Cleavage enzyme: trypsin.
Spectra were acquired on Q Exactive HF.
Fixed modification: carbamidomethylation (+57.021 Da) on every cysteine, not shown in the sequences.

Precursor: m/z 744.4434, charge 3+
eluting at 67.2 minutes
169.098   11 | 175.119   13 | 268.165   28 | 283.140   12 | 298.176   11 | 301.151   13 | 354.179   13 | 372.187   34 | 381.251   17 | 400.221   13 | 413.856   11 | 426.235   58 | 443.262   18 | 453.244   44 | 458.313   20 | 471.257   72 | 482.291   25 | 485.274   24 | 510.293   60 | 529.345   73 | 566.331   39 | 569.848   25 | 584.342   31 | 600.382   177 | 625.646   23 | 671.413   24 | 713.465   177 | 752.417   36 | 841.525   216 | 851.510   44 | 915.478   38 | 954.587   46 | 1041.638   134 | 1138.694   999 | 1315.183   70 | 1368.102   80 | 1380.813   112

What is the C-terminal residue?
The residue is arginine (R).

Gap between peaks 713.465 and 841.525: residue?
The interval measures 128.060 and matches glutamine (Q), residue mass 128.059.

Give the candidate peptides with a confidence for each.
{"AGATAVIPAVLEPSLQLAAAVLR": "high, 99%"}

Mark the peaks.
175.119 = y1 +R, 458.313 = y4 +AVL, 529.345 = y5 +A, 600.382 = y6 +A, 713.465 = y7 +L, 841.525 = y8 +Q, 1041.638 = y10 +SL, 1138.694 = y11 +P, 569.848 = y11^2+, 1380.813 = y13 +LE, 301.151 = b4, 372.187 = b5 +A, 471.257 = b6 +V, 584.342 = b7 +I, 283.140 = b4-H2O, 354.179 = b5-H2O, 453.244 = b6-H2O, 566.331 = b7-H2O, 443.262 = a6, 169.098 = int PA, 268.165 = int PAV, 298.176 = int PSL, 381.251 = int AVIP, 426.235 = int PSLQ, 510.293 = int PAVLE